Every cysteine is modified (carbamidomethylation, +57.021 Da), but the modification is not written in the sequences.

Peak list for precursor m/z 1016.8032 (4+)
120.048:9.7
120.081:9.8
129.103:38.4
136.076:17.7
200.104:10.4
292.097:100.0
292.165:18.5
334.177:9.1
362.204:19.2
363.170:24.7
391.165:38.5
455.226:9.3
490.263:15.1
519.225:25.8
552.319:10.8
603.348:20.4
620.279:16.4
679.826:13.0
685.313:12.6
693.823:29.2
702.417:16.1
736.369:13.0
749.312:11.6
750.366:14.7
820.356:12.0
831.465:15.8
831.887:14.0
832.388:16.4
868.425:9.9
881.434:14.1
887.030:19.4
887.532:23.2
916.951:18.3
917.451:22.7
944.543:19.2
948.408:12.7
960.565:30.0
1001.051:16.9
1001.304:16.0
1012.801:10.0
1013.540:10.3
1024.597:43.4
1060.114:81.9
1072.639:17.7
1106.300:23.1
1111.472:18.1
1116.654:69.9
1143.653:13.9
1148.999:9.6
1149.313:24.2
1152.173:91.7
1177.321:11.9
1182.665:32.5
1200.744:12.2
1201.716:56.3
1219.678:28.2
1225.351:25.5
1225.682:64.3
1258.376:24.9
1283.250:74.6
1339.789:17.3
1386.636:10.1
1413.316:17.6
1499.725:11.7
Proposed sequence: SGM[Oxidation]VQTEAQYKFIYVAIAQFIETTKKKLEVLQSQK (confidence 99%)
Calculated monoisotopic mass: 4063.1704 Da | Precursor error: +3.3 ppm | Bond coverage: 26 of 34 | Source protein: Tyrosine-protein phosphatase non-receptor type 6 (PTPN6, P29350) | Location: 496-530 | Organism: Homo sapiens | Measured neutral mass: 4063.184 Da
Annotated peaks:
292.097 b3
1152.173 y20 2+
1060.114 y18 2+
1283.250 y22 2+
1116.654 y19 2+
1225.682 y31 3+ isotope
1201.716 y21 2+
1024.597 y17 2+
391.165 b4
129.103 y1-H2O
1182.665 y30 3+
960.565 y16 2+
693.823 b12 2+
519.225 b5
1225.351 y31 3+
1258.376 y32 3+
363.170 a4
887.532 y15 2+ isotope
917.451 b16 2+ isotope
603.348 y5
887.030 y15 2+
362.204 y3
944.543 y8
292.165 int YK
916.951 b16 2+
1111.472 b10
136.076 Y immonium
1072.639 y9
1413.316 y24 2+
1339.789 y23 2+
620.279 b6
702.417 y6
831.465 y7
490.263 y4
750.366 b13 2+
881.434 b15 2+
1143.653 y20-NH3 2+
948.408 b9
685.313 b12-NH3 2+
1200.744 y10
820.356 b8
1499.725 b13
749.312 b7
552.319 int YKFI
200.104 int AQ
1386.636 b12
120.081 F immonium
455.226 b5-CH4SO
334.177 int YVA

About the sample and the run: The sample derives from Homo sapiens. Peptides were produced with trypsin as the protease. Precursor fragmentation: HCD.